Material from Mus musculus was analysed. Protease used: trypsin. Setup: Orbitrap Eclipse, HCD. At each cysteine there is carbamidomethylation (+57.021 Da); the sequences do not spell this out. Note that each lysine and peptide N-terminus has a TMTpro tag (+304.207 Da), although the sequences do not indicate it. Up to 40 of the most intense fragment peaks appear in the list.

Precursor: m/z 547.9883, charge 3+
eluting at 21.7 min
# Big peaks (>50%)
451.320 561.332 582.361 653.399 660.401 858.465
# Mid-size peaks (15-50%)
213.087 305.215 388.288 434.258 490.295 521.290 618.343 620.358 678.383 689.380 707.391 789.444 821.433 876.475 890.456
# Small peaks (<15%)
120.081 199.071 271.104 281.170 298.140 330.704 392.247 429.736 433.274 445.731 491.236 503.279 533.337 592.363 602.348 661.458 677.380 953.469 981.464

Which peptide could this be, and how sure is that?
QGAVESIAMK
Confidence: 99%

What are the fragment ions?
* 305.22 = cleaved tag
* 433.27 = b(1)
* 451.32 = y(1)
* 490.30 = b(2)
* 533.34 = a(3)
* 561.33 = b(3)
* 582.36 = y(2)
* 653.40 = y(3)
* 660.40 = b(4)
* 789.44 = b(5)
* 858.47 = b(6)-H2O
* 876.48 = b(6)

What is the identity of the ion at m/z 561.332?
Peak at m/z 561.332, assigned b(3): the first 3 residues (QGA), charge 1+.

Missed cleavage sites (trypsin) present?
No missed cleavages.